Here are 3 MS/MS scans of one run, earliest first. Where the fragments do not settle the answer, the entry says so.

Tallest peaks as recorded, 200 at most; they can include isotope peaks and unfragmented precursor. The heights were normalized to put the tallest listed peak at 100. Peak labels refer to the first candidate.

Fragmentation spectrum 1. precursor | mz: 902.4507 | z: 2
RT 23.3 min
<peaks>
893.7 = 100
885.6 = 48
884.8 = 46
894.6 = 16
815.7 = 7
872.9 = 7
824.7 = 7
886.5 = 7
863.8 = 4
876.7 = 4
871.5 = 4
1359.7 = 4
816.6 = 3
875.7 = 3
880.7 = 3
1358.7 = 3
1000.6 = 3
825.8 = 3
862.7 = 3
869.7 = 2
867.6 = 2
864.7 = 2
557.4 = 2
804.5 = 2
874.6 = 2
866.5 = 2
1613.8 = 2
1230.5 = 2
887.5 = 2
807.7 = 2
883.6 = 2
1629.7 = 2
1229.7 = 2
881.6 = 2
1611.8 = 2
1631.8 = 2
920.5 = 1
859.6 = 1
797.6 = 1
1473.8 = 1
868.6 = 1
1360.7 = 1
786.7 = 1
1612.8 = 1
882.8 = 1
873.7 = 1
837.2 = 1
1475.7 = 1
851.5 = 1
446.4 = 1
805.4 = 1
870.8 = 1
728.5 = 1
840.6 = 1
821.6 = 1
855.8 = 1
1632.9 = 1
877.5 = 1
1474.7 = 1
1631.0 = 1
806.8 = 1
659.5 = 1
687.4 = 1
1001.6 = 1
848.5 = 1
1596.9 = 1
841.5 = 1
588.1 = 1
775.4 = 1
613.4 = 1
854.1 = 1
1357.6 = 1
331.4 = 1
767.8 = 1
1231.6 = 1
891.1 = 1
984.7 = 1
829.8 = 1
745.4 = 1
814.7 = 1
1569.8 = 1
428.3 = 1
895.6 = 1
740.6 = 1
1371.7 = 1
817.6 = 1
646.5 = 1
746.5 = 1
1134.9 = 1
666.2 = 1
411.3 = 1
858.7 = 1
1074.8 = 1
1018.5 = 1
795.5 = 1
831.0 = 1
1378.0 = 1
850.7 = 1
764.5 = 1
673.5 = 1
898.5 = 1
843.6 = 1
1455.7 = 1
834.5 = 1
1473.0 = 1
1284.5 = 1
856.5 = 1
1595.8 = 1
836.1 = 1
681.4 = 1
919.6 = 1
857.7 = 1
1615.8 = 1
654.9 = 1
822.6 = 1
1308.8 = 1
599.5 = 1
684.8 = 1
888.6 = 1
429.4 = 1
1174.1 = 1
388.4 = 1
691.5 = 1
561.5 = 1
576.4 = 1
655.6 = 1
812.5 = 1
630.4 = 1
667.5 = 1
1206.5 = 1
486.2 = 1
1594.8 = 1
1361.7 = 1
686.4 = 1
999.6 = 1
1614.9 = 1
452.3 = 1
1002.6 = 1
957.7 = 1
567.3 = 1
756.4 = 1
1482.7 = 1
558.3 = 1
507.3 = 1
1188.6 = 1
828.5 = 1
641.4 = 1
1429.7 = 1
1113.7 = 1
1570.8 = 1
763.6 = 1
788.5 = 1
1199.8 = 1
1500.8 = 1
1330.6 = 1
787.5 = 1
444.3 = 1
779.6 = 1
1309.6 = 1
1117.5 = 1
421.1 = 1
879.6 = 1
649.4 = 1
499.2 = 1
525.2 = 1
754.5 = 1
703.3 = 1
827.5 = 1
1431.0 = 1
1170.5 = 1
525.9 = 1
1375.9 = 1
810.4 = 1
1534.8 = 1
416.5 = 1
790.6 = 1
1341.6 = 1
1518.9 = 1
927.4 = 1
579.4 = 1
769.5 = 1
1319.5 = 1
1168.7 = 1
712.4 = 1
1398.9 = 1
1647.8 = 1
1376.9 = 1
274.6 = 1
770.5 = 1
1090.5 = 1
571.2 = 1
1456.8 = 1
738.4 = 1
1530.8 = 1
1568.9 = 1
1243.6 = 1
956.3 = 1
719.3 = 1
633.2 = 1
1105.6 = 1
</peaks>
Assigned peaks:
824.7 → y14^2
1000.6 → b9
1359.7 → b12
557.4 → y4-NH3
893.7 → precursor-H2O^2
558.3 → y4-NH3+i
1001.6 → b9+i
1360.7 → b12+i
First choice: RLQ(deam)SIGTENTEENRR
ID confidence: 55%
Competing matches: RLQSIGTEN(deam)TEENRR (confidence 20%); RLQSIGTENTEEN(deam)RR (confidence 5%)

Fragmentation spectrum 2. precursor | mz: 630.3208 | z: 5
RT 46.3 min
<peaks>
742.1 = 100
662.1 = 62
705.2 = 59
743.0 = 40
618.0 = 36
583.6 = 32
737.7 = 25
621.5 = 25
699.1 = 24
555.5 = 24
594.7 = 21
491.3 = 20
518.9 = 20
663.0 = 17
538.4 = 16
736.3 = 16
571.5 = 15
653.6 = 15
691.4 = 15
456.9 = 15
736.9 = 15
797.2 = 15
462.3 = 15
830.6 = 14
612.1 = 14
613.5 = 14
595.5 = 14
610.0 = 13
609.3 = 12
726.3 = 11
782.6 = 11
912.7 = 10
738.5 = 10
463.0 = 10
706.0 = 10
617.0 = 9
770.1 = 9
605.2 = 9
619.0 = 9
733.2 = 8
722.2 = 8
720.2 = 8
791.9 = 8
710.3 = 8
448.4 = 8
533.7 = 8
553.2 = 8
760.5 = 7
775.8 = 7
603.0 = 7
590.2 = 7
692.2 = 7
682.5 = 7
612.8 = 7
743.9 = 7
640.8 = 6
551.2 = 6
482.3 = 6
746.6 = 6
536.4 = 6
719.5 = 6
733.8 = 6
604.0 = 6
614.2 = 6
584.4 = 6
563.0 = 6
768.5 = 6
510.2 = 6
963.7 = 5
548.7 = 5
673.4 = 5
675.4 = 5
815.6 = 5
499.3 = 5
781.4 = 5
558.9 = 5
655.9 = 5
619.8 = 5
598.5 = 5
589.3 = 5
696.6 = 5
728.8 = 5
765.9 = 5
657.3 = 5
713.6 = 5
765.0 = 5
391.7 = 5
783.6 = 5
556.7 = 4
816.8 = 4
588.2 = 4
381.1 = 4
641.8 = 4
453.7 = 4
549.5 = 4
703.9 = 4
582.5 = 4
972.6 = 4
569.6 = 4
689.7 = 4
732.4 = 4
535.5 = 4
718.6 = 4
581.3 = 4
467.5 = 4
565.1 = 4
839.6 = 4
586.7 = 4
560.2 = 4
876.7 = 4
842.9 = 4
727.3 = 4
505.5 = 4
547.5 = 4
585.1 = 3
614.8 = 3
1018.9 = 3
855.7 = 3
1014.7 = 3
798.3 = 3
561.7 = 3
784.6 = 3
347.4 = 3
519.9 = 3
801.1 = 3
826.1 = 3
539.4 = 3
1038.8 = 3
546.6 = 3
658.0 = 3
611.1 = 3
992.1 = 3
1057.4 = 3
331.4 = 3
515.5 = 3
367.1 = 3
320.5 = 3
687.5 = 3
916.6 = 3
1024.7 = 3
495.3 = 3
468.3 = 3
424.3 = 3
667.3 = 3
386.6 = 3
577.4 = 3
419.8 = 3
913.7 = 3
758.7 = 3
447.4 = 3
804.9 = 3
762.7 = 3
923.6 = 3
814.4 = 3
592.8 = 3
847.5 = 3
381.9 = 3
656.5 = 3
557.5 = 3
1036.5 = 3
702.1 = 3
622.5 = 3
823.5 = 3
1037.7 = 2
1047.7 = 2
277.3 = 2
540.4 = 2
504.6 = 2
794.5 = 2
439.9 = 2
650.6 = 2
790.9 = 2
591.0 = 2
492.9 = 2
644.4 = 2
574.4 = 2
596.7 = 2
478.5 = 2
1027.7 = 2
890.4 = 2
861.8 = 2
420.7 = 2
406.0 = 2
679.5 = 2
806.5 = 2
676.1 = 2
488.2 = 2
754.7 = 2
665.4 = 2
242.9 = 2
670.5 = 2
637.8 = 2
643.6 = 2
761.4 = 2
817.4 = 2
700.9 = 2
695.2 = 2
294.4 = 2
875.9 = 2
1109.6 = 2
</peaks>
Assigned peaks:
621.5 → y5
456.9 → y8^2
571.5 → y15^3
609.3 → y16^3
705.2 → y19^3
462.3 → b8^2
1036.5 → b9
518.9 → b9^2
583.6 → b10^2
612.1 → b11^2
830.6 → b15-H2O^2
662.1 → y18^3 or b12^2
622.5 → y5+i
First choice: ALSDHHVYLEGTLLKPNM(ox)VTPGHAC(pam)TQK
ID confidence: 70%

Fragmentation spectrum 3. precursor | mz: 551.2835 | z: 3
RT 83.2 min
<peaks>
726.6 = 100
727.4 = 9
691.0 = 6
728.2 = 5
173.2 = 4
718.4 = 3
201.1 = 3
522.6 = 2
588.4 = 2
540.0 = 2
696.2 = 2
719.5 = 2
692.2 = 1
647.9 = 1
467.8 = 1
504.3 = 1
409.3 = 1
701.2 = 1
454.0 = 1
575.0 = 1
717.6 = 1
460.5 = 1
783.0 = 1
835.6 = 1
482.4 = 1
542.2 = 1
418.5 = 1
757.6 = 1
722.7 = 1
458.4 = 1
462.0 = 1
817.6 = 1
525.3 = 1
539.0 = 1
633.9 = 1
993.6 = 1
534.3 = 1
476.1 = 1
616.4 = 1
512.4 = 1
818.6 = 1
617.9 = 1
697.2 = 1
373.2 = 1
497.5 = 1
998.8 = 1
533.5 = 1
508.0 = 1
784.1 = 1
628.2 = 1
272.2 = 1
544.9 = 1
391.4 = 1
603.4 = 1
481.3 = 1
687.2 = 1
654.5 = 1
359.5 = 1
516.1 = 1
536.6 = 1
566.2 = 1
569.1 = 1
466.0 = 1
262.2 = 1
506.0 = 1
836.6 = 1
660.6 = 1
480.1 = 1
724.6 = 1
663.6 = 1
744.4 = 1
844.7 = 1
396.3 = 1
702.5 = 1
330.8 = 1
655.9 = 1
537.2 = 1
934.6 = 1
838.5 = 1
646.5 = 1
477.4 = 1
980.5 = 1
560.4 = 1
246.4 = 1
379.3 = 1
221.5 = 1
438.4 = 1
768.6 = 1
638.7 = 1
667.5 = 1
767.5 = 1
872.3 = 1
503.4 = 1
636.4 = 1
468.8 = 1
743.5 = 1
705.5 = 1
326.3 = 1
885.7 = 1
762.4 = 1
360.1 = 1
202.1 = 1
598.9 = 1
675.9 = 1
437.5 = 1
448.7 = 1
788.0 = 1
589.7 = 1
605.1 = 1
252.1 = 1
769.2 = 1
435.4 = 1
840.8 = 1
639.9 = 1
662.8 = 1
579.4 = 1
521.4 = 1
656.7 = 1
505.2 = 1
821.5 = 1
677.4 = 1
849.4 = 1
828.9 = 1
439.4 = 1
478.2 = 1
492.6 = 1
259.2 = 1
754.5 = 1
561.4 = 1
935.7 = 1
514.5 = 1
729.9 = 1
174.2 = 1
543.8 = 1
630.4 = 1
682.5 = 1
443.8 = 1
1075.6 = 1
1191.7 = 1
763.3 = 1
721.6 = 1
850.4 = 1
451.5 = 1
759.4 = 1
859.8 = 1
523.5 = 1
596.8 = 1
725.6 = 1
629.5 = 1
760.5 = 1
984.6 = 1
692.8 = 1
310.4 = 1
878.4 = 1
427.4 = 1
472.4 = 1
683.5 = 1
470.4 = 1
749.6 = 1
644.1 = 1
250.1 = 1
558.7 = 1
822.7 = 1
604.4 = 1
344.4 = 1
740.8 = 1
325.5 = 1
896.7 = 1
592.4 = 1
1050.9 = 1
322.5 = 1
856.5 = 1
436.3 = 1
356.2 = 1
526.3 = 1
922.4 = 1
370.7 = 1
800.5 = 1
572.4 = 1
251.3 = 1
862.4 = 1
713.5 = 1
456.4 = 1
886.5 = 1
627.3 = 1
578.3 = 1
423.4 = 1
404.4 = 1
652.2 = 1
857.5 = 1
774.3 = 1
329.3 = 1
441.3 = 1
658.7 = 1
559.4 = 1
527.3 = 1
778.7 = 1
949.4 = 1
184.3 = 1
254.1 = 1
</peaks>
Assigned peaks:
718.4 → y6
691.0 → y12^2
726.6 → y13^2
201.1 → b2
173.2 → a2
719.5 → y6+i
First choice: SLADELALVDVLEDK and a sodium ion in place of a proton (+21.982 Da), position not fixed by the fragments
ID confidence: 40%

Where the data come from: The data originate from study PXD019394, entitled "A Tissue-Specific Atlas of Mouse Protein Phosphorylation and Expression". The sample was sourced from Mus musculus. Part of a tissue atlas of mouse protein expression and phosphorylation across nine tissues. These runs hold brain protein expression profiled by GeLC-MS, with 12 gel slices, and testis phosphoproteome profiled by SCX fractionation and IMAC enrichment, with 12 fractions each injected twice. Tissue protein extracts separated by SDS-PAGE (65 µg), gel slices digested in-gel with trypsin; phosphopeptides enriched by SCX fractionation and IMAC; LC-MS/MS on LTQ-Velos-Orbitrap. Proteins were subjected to digestion with trypsin. Fragmentation = CID. Fragment tolerance: 0.5 m/z.